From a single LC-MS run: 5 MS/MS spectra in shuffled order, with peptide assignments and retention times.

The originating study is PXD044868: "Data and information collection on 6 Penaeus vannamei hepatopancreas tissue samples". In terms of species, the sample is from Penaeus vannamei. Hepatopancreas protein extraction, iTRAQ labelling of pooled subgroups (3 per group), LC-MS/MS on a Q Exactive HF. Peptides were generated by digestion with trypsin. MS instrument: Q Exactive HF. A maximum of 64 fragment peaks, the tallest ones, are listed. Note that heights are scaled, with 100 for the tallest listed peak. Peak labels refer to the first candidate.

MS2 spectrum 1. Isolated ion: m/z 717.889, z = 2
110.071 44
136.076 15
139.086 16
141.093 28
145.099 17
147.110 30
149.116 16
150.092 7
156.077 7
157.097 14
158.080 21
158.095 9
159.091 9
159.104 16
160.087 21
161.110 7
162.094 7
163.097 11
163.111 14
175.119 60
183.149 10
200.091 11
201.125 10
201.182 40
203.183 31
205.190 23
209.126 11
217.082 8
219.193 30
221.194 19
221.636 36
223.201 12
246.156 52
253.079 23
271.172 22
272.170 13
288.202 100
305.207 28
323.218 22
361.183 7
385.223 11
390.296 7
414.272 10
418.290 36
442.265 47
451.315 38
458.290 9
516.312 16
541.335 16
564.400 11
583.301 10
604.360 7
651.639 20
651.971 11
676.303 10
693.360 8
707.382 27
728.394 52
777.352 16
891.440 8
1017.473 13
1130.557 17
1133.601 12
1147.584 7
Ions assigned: {"y1-NH3": 158.095, "y1": 175.119, "y2-NH3": 271.172, "y2": 288.202, "y3-H2O": 385.223, "a1": 390.296, "b1": 418.290, "y4": 516.312, "b4": 707.382, "y6": 728.394, "y9": 1017.473, "b8": 1147.584}
Matches:
1. [iTRAQ8plex]-ISSDPDLDLR (98%)
RT: 36.8 min

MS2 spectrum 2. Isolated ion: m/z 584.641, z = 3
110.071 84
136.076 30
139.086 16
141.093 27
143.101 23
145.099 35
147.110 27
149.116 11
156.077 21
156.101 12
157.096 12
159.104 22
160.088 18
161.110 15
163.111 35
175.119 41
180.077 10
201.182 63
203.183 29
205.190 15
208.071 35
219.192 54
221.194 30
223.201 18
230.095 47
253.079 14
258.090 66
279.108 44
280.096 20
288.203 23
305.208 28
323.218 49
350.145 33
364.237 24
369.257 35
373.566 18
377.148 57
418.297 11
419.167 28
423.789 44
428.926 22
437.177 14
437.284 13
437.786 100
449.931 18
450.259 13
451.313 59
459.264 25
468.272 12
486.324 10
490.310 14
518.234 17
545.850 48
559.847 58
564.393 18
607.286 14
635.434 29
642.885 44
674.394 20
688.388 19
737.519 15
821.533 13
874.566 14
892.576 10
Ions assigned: {"imm H": 110.071, "y2": 280.096, "whole tag": 305.208, "b1^2": 369.257, "y3": 377.148, "b2^2": 437.786, "b4^2": 559.847, "b6^2": 688.388, "b1": 737.519, "b2": 874.566}
Matches:
1. [iTRAQ8plex]-K[iTRAQ8plex]HPFPC[Carbamidomethyl]PC[Carbamidomethyl]T (98%)
RT: 26.1 min

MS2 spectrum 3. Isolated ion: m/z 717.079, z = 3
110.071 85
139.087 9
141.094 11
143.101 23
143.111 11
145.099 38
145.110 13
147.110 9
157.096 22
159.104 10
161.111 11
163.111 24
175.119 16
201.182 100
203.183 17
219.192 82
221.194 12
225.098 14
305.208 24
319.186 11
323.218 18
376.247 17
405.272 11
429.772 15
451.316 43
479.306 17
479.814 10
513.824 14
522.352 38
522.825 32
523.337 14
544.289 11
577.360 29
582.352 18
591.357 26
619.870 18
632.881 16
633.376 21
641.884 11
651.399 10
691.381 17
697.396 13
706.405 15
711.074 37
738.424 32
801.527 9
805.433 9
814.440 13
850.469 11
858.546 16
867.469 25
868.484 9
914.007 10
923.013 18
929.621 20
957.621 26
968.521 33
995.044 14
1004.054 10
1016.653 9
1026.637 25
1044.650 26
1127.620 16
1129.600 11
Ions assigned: {"imm H": 110.071, "int. GV": 157.096, "int. SH": 225.098, "b5^2": 429.772, "y1": 451.316, "b6^2": 479.306, "b7-H2O^2": 513.824, "y2": 522.352, "b7^2": 522.825, "y7-H2O^2": 544.289, "b8-H2O^2": 582.352, "b8^2": 591.357, "b9-H2O^2": 632.881, "y3-H2O": 633.376, "b9^2": 641.884, "y3": 651.399, "b10-H2O^2": 697.396, "b10^2": 706.405, "parent-H2O^3": 711.074, "y4": 738.424, "b4": 801.527, "b12-H2O^2": 805.433, "b12^2": 814.440, "b5": 858.546, "y5": 867.469, "a6": 929.621, "b6": 957.621, "y6": 968.521, "a7": 1016.653, "b7-H2O": 1026.637, "b7": 1044.650}
Matches:
1. [iTRAQ8plex]-RNLIGVSHTESEAK[iTRAQ8plex] (99%)
RT: 25.1 min

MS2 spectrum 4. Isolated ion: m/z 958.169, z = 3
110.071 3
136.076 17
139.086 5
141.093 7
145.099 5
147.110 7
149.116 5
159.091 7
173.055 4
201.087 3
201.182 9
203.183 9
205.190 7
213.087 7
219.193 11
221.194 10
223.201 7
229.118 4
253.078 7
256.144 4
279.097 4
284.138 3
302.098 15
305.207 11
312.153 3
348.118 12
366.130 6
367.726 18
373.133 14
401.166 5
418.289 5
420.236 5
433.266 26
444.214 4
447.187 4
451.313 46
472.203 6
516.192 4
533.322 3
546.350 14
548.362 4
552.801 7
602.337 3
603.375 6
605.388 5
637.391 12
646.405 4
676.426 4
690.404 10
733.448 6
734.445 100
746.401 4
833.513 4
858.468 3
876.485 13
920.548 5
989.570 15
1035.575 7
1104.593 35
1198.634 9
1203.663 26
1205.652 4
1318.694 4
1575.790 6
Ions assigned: {"imm Y": 136.076, "imm W": 159.091, "int. N[Deamidated]G": 173.055, "int. EA": 201.087, "int. LD": 229.118, "int. PW-CO": 256.144, "int. YD": 279.097, "int. PW": 284.138, "int. N[Deamidated]GE": 302.098, "int. YDS-H2O": 348.118, "int. YDS": 366.130, "y3^2": 367.726, "int. N[Deamidated]GEA": 373.133, "int. VN[Deamidated]GE": 401.166, "b1": 433.266, "y1": 451.313, "b2": 546.350, "b3": 603.375, "y2": 637.391, "b4": 690.404, "y3": 734.445, "y4": 833.513, "b5-H2O": 858.468, "b5": 876.485, "y5": 920.548, "b6": 989.570, "y6": 1035.575, "b7": 1104.593, "y7": 1198.634, "b8": 1203.663, "b9": 1318.694, "b12": 1575.790}
Matches:
1. [iTRAQ8plex]-QLGSWLDVN[Deamidated]GEAVYDSVPWK[iTRAQ8plex] (98%)
RT: 54.8 min

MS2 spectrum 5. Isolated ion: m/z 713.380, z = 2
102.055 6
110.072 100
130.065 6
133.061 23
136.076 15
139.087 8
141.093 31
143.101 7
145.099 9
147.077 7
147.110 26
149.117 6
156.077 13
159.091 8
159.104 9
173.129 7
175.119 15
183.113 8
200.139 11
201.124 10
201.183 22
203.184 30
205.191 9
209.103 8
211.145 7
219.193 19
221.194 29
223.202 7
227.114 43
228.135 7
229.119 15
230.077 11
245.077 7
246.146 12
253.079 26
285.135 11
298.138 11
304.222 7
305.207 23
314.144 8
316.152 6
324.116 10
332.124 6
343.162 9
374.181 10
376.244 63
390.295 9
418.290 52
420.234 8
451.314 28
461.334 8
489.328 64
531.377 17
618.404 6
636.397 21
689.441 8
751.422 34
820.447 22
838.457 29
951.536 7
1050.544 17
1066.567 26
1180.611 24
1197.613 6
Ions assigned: {"y1": 133.061, "y2-H2O": 228.135, "y2-NH3": 229.119, "y2": 246.146, "y3-NH3": 343.162, "b1": 376.244, "a2": 461.334, "b2": 489.328, "b3": 636.397, "b4": 751.422, "b5-H2O": 820.447, "b5": 838.457, "b6": 951.536, "b7": 1066.567, "b8": 1180.611}
Matches:
1. [iTRAQ8plex]-AIFDSLDNLN (99%)
RT: 53.7 min